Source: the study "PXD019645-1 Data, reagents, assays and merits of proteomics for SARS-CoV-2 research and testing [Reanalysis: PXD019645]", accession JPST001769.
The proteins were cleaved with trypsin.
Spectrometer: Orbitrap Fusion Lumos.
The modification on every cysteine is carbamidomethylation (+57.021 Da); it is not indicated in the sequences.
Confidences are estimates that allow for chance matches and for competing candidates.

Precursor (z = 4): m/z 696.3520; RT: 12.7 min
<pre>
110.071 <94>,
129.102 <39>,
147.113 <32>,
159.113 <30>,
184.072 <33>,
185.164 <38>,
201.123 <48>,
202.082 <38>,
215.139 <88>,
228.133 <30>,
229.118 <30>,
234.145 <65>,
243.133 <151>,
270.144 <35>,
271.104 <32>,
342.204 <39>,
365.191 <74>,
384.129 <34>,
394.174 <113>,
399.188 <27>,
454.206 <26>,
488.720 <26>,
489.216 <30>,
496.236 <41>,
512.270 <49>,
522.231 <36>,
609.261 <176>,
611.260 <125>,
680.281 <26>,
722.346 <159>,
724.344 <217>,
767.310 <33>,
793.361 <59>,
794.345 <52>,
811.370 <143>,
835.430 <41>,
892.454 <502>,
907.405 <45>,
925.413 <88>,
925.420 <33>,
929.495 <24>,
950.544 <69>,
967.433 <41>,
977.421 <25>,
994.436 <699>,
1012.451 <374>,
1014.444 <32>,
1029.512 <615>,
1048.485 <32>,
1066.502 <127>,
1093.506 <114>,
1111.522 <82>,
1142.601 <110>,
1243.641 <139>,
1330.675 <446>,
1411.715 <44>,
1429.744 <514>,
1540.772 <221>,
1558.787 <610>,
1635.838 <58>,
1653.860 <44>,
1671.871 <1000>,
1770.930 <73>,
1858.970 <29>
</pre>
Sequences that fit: {"VQHMDLSNSVIEVSTLHGILSQCSK": "confident"}
Molecular formula: C117H196N34O40S2; Monoisotopic mass: 2781.3789 Da; Error: -0.0 ppm; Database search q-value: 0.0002; Order not fixed by the main ion series: V1-Q2
Peaks accounted for:
m/z 147.113: y1
m/z 234.145: y2
m/z 394.174: y3
m/z 522.231: y4
m/z 609.261: y5
m/z 722.346: y6
m/z 835.430: y7
m/z 892.454: y8
m/z 1029.512: y9
m/z 1142.601: y10
m/z 1243.641: y11
m/z 1330.675: y12
m/z 1429.744: y13
m/z 1558.787: y14
m/z 1671.871: y15
m/z 1770.930: y16
m/z 929.495: y17²⁺
m/z 228.133: b2
m/z 365.191: b3
m/z 496.236: b4
m/z 611.260: b5
m/z 724.344: b6
m/z 811.370: b7
m/z 925.420: b8
m/z 1012.451: b9
m/z 1111.522: b10
m/z 129.102: y1-H2O
m/z 1411.715: y13-H2O
m/z 1540.772: y14-H2O
m/z 1653.860: y15-H2O
m/z 793.361: b7-H2O
m/z 794.345: b7-NH3
m/z 907.405: b8-H2O
m/z 454.206: b8-H2O²⁺
m/z 994.436: b9-H2O
m/z 1093.506: b10-H2O
m/z 184.072: internal SN-H2O
m/z 201.123: internal LS
m/z 202.082: internal SN
m/z 215.139: internal TL
m/z 229.118: internal DL
m/z 243.133: internal IE
m/z 342.204: internal VIE
m/z 110.071: imm(H)